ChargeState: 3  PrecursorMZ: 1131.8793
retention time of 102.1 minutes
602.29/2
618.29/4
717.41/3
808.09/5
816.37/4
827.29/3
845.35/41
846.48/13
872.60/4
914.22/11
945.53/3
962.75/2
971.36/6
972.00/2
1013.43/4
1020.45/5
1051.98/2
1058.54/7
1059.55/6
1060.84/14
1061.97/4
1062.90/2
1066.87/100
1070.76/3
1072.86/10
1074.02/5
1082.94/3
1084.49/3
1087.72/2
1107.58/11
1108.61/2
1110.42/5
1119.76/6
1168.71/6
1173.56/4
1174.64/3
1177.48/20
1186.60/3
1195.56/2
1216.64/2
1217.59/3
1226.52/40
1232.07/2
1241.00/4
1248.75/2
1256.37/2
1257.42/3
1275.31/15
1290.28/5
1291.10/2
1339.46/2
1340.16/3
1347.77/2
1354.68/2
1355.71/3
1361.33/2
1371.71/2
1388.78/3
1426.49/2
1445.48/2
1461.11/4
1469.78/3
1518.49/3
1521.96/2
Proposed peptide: (+229.16)-ESGVAGDPWK(+229.16)EET(+79.97)DT(+79.97)DLEVVLEK(+229.16)
Reliability: 99%
Modified residues: a TMT 6/10/11-plex tag on the N-terminus, a TMT 6/10/11-plex tag on K10, phosphorylation on T13, phosphorylation on T15 and a TMT 6/10/11-plex tag on K23 | Calculated mass: 3392.6286 Da | Intensity explained: 47% | Taxon: Homo sapiens | Measured neutral mass: 3392.616 Da
Identified fragments:
602.29/2 <b(4)+>
618.29/4 <y(3)+>
717.41/3 <y(4)+>
808.09/5 <?>
816.37/4 <y(5)+>
827.29/3 <b(7)-H2O+>
845.35/41 <b(7)+>
846.48/13 <b(7)+ M+1>
872.60/4 <b(12)++>
914.22/11 <b(13)-H3PO4++>
945.53/3 <y(6)+>
962.75/2 <?>
971.36/6 <b(14)-H3PO4++>
972.00/2 <?>
1013.43/4 <?>
1020.45/5 <b(14)++>
1051.98/2 <?>
1058.54/7 <y(7)+>
1059.55/6 <y(7)+ M+1>
1060.84/14 <?>
1061.97/4 <?>
1062.90/2 <?>
1066.87/100 <?>
1070.76/3 <?>
1072.86/10 <?>
1074.02/5 <?>
1082.94/3 <?>
1084.49/3 <y(14)-H3PO4++>
1087.72/2 <?>
1107.58/11 <?>
1108.61/2 <?>
1110.42/5 <b(9)-H2O+>
1119.76/6 <?>
1168.71/6 <?>
1173.56/4 <y(8)+>
1174.64/3 <y(8)+ M+1>
1177.48/20 <y(15)-H3PO4++>
1186.60/3 <?>
1195.56/2 <?>
1216.64/2 <?>
1217.59/3 <?>
1226.52/40 <y(15)++>
1232.07/2 <?>
1241.00/4 <?>
1248.75/2 <?>
1256.37/2 <?>
1257.42/3 <?>
1275.31/15 <y(16)++>
1290.28/5 <b(19)-H3PO4++>
1291.10/2 <?>
1339.46/2 <?>
1340.16/3 <?>
1347.77/2 <y(19)-H3PO4++>
1354.68/2 <y(9)+>
1355.71/3 <?>
1361.33/2 <?>
1371.71/2 <y(10)-H3PO4+>
1388.78/3 <?>
1426.49/2 <?>
1445.48/2 <?>
1461.11/4 <?>
1469.78/3 <?>
1518.49/3 <?>
1521.96/2 <?>

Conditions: The sample was taken from Homo sapiens. Experimental condition: strain: HEK293T; material: cells; extract: phosphopeptide enrichment (Fe-NTA); fraction: 4. The sample was digested using trypsin. The peptide ions were fragmented by CID; the mass spectrometer was Orbitrap Fusion Lumos. Low-resolution MS/MS; allow 0.5 m/z on fragment masses.